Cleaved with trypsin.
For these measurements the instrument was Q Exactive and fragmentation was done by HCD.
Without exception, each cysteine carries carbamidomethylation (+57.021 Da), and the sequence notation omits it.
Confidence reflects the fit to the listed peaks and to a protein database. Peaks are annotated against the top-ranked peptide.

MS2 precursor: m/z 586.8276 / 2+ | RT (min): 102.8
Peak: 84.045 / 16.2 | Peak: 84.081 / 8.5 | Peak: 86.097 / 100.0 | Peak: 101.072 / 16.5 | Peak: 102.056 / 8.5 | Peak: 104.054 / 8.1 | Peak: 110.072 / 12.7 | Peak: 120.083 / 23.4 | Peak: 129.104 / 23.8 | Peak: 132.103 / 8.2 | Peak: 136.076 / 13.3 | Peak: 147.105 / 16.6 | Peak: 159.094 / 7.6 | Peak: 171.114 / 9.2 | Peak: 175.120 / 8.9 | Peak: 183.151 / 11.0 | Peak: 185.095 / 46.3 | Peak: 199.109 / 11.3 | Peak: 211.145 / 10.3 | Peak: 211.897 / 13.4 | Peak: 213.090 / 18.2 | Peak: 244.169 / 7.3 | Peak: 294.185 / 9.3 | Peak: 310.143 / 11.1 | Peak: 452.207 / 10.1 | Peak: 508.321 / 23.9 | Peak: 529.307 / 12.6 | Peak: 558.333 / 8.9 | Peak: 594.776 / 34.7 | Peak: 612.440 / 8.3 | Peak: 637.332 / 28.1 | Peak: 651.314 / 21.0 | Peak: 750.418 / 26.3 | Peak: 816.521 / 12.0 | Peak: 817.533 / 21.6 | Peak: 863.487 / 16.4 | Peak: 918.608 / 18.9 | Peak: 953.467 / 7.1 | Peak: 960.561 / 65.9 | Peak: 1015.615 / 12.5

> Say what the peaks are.
| m/z | ion |
|---|---|
| 86.097 | Imm-L/I |
| 120.083 | Imm-F |
| 175.120 | y1 |
| 183.151 | internal PL-CO |
| 185.095 | a2 |
| 211.145 | internal PL |
| 213.090 | b2 |
| 310.143 | b3 |
| 529.307 | y9++ |
| 637.332 | y5 |
| 750.418 | y6 |
| 863.487 | y7 |
| 960.561 | y8 |

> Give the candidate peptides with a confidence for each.
1. DPPLLFDLSR 98%

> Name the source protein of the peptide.
Arylsulfatase L (ARSL, P51690), residues 509 to 518 (shared; other genes: 1).

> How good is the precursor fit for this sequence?
The deviation from the calculated m/z of 586.8191 is +14.4 ppm.